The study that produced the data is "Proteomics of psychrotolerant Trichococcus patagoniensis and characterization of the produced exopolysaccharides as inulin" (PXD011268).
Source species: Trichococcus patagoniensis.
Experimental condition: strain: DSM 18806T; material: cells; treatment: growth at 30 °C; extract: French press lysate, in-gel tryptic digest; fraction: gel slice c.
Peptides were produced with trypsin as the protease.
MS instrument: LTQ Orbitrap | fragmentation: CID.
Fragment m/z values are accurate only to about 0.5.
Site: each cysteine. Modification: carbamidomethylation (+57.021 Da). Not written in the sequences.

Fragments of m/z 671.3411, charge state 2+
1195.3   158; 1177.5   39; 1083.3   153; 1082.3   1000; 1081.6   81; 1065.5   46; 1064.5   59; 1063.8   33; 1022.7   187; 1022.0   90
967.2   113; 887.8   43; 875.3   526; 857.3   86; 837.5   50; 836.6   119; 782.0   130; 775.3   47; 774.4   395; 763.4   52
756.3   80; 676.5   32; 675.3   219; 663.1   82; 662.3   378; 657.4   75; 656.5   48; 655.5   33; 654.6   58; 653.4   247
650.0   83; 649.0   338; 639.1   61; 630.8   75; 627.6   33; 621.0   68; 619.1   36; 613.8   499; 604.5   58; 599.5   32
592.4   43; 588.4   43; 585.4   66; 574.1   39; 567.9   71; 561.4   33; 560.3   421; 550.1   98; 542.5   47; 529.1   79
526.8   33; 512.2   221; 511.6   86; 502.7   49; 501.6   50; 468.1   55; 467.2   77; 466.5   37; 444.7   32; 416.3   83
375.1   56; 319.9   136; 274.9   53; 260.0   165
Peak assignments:
* 260.0 = y2
* 375.1 = y3
* 560.3 = y5
* 675.3 = y6
* 774.4 = y7
* 875.3 = y8
* 512.2 = y9++
* 613.8 = y11++
* 319.9 = b3
* 467.2 = b4
* 567.9 = b5
* 782.0 = b7
* 967.2 = b9
* 1082.3 = b10
* 1195.3 = b11
* 756.3 = y7-H2O
* 857.3 = y8-H2O
* 550.1 = b5-H2O
* 649.0 = b6-H2O
* 1177.5 = b11-H2O
* 662.3 = p-H2O++
* 561.4 = y5 iso1
* 650.0 = b6-H2O iso1
* 775.3 = y7 iso1
* 1083.3 = b10 iso1
Proposed peptides:
1) DGFFTVN[Deamidated]GKDIK	secure, 99%
Modified residues: deamidation on N7 | Elemental formula: C61H92N14O20 | Calculated mass: 1340.6612 Da | Mass error: +4.8 ppm | Backbone bonds with an ion: 9 of 11 | Protein's organism: Trichococcus patagoniensis | Precursor neutral mass: 1340.668 Da